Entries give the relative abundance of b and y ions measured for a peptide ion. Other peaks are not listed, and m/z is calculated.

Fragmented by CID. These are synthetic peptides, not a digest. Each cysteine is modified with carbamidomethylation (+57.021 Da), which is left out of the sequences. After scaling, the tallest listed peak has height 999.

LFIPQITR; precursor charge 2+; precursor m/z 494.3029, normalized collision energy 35
175.119/5 [y1]
259.158/2 [y4^2+]
261.160/518 [b2]
276.167/12 [y2]
307.685/74 [y5^2+]
364.227/184 [y6^2+]
374.244/310 [b3]
389.251/11 [y3]
437.761/4 [y7^2+]
471.297/7 [b4]
517.309/10 [y4]
599.355/4 [b5]
614.362/999 [y5]
712.439/10 [b6]
727.446/275 [y6]
813.487/6 [b7]
874.515/10 [y7]

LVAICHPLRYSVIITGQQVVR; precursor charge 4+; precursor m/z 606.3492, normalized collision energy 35
175.119/17 [y1]
187.132/21 [y3^2+]
213.160/52 [b2]
251.161/10 [y4^2+]
274.187/75 [y2]
284.197/17 [b3]
315.190/39 [y5^2+]
343.701/63 [y6^2+]
354.208/11 [b9^3+]
373.256/149 [y3]
394.225/137 [y7^2+]
396.215/15 [b7^2+]
397.281/65 [b4]
437.573/26 [b11^3+]
450.767/81 [y8^2+]
452.757/31 [b8^2+]
501.314/222 [y4]
507.309/75 [y9^2+]
508.290/116 [b13^3+]
545.985/201 [b14^3+]
557.312/103 [b5]
577.009/125 [y15^3+]
579.668/398 [b15^3+]
598.675/75 [b16^3+]
600.359/66 [y11^2+]
612.340/21 [b10^2+]
622.695/20 [y16^3+]
629.373/482 [y5]
641.361/252 [b17^3+]
655.856/56 [b11^2+]
681.891/387 [y12^2+]
684.047/136 [b18^3+]
686.394/277 [y6]
694.370/62 [b6]
705.390/89 [b12^2+]
713.733/88 [y18^3+]
717.070/265 [b19^3+]
737.412/999 [y19^3+]
750.093/231 [b20^3+]
759.941/109 [y13^2+]
761.932/634 [b13^2+]
770.435/206 [y20^3+]
787.442/276 [y7]
791.423/67 [b7]
816.483/90 [y14^2+]
818.474/553 [b14^2+]
868.998/180 [b15^2+]
897.508/23 [b16^2+]
900.526/37 [y8]
904.507/9 [b8]
933.539/19 [y16^2+]
961.538/39 [b17^2+]
1013.554/13 [y17^2+]
1013.610/13 [y9]
1025.567/55 [b18^2+]
1060.608/6 [b9]
1075.101/21 [b19^2+]
1105.615/4 [y19^2+]
1112.679/5 [y10]
1124.635/3 [b20^2+]
1409.772/4 [b12]

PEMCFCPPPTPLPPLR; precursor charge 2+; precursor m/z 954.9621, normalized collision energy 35
288.203/1 [y2]
358.143/34 [b3]
385.256/14 [y3]
445.777/6 [y8^2+]
482.309/176 [y4]
494.303/7 [y9^2+]
518.174/35 [b4]
542.829/23 [y10^2+]
595.393/8 [y5]
622.845/13 [y11^2+]
665.242/54 [b5]
692.445/108 [y6]
696.379/18 [y12^2+]
776.394/20 [y13^2+]
793.493/23 [y7]
825.273/337 [b6]
841.914/179 [y14^2+]
890.546/80 [y8]
906.436/38 [y15^2+]
922.326/113 [b7]
987.599/130 [y9]
1019.378/17 [b8]
1084.651/999 [y10]
1116.431/11 [b9]
1217.479/59 [b10]
1244.682/176 [y11]
1314.532/4 [b11]
1391.750/54 [y12]
1427.616/142 [b12]
1524.668/8 [b13]
1551.781/22 [y13]
1621.721/4 [b14]
1682.822/14 [y14]
1734.805/29 [b15]